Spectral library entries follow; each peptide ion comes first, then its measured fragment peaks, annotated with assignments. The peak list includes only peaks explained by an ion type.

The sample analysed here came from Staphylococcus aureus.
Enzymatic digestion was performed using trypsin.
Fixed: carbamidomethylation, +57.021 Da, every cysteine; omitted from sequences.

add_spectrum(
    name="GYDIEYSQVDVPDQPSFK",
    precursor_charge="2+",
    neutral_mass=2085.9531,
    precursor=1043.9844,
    peakList=[(193.10,7,"a2"),(201.12,6,"int DI-CO"),(216.10,4,"int SQ"),(221.09,9,"b2"),(229.12,7,"int DI"),(243.13,5,"int IE"),(294.18,5,"y2"),(336.12,39,"b3"),(341.14,8,"int PDQ"),(358.16,7,"int DIE"),(421.21,9,"a4"),(449.20,11,"b4"),(460.25,4,"y4-H2O"),(478.27,50,"y4"),(578.25,11,"b5"),(588.31,8,"y5-H2O"),(589.30,13,"y5-NH3"),(606.32,22,"y5"),(818.40,100,"y7"),(917.47,27,"y8"),(1032.49,32,"y9"),(1131.57,16,"y10"),(1259.63,9,"y11"),(1346.66,24,"y12"),(1509.73,12,"y13"),(1510.73,13,"y13 13C"),(1638.76,6,"y14")]
)
Estimated confidence: 0.99

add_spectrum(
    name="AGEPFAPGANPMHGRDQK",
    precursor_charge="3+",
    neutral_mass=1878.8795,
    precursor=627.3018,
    peakList=[(187.07,6,"int GE"),(212.10,10,"int NP"),(217.13,25,"int PF-CO"),(226.12,4,"int APG"),(227.10,4,"int EP"),(245.13,29,"int PF"),(257.16,4,"y2-H2O"),(258.11,4,"b3"),(258.14,4,"y2-NH3"),(275.17,6,"y2"),(316.17,20,"int PFA"),(340.16,10,"int PGAN"),(541.60,8,"y15 3+"),(541.93,12,"y15 3+ 13C"),(603.32,8,"y5"),(605.79,8,"y11 2+"),(645.31,5,"y12-H2O 2+"),(645.81,12,"y12-NH3 2+"),(654.32,100,"y12 2+"),(680.83,5,"y13-H2O 2+"),(689.84,39,"y13 2+"),(740.38,9,"y6"),(763.37,14,"y14 2+"),(811.90,23,"y15 2+"),(968.47,20,"y8"),(1082.52,5,"y9"),(1307.63,10,"y12")]
)
Estimated confidence: 0.99

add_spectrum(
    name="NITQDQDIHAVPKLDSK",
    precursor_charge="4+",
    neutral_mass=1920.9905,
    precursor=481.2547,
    peakList=[(147.11,17,"y1"),(200.14,100,"a2"),(228.13,17,"b2"),(234.14,43,"y2"),(349.17,10,"y3"),(359.12,13,"int DQD"),(454.27,13,"int PKLD"),(462.26,12,"y4"),(497.79,14,"y9 2+"),(687.41,47,"y6"),(733.38,35,"y13 2+"),(786.47,10,"y7"),(788.91,14,"y14-NH3 2+"),(857.50,20,"y8"),(994.57,12,"y9")]
)
Estimated confidence: 0.99

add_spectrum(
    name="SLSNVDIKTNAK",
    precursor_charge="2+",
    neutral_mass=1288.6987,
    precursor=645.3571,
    peakList=[(129.10,12,"y1-H2O"),(130.09,4,"y1-NH3"),(147.11,10,"y1"),(173.13,100,"a2"),(201.12,40,"b2"),(202.08,19,"int SN"),(218.15,5,"y2"),(270.14,5,"b3-H2O"),(288.15,8,"b3"),(301.15,5,"int SNV"),(332.19,5,"y3"),(384.19,7,"b4-H2O"),(402.20,7,"b4"),(415.23,4,"y4-H2O"),(416.18,7,"int SNVD"),(433.24,21,"y4"),(444.76,5,"y8 2+"),(501.27,6,"b5"),(501.78,8,"y9 2+"),(536.79,5,"b10 2+"),(545.30,38,"y10 2+"),(561.34,19,"y5"),(616.29,3,"b6"),(636.36,8,"prec-H2O 2+"),(674.42,17,"y6"),(772.43,6,"y7-NH3"),(789.45,49,"y7"),(888.51,17,"y8"),(1002.56,15,"y9"),(1072.57,10,"b10"),(1089.59,38,"y10")]
)
Estimated confidence: 0.99

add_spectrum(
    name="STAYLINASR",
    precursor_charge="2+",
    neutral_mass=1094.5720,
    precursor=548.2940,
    peakList=[(86.10,33,"immonium L/I"),(136.08,49,"immonium Y"),(161.09,35,"a2"),(171.08,67,"b2-H2O"),(175.12,26,"y1"),(186.09,14,"int NA"),(189.09,30,"b2"),(207.11,21,"int AY-CO"),(235.11,17,"int AY"),(242.11,81,"b3-H2O"),(260.12,28,"b3"),(333.19,9,"y3"),(348.19,11,"int AYL"),(395.19,13,"a4"),(423.19,8,"b4"),(447.23,50,"y4"),(560.32,97,"y5"),(673.40,100,"y6"),(836.46,66,"y7"),(907.50,55,"y8")]
)
Estimated confidence: 0.99